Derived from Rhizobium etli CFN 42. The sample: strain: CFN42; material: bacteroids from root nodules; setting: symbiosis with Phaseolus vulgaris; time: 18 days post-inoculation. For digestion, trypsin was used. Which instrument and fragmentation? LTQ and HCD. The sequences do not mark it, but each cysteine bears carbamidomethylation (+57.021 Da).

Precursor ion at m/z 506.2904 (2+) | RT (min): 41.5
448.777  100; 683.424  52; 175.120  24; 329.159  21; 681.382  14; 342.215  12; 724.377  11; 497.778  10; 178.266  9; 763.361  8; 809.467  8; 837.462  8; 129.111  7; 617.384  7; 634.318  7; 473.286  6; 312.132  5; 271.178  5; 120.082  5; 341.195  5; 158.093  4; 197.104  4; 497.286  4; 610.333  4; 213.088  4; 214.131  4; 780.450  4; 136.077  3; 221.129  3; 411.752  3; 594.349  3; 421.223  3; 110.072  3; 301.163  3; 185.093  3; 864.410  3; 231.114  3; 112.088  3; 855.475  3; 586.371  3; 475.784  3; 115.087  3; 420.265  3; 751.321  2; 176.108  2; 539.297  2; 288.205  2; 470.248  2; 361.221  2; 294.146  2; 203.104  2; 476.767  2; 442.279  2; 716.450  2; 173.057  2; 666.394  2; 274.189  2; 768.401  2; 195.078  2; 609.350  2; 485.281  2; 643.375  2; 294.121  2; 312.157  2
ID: DGRPIANLR
Confidence: 99%
Modified residues: none; Calculated mass: 1010.5621 Da; Backbone bonds with an ion: 8 of 8; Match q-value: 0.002; Protein's organism: Rhizobium etli; Measured neutral mass: 1010.566 Da; Specificity: one end was not made by the enzyme; Order not fixed by the main ion series: none
Fragment annotation: 175.120 -> y1 | 288.205 -> y2 | 473.286 -> y4 | 586.371 -> y5 | 683.424 -> y6 | 342.215 -> y6++ | 420.265 -> y7++ | 448.777 -> y8++ | 173.057 -> b2 | 329.159 -> b3 | 539.297 -> b5 | 610.333 -> b6 | 724.377 -> b7 | 837.462 -> b8 | 158.093 -> y1-NH3 | 271.178 -> y2-NH3 | 666.394 -> y6-NH3 | 411.752 -> y7-NH3++ | 312.132 -> b3-NH3 | 301.163 -> a3 | 809.467 -> a8 | 497.286 -> prec-H2O++ | 497.778 -> prec-NH3++ | 214.131 -> internal GR | 112.088 -> immonium R-NH3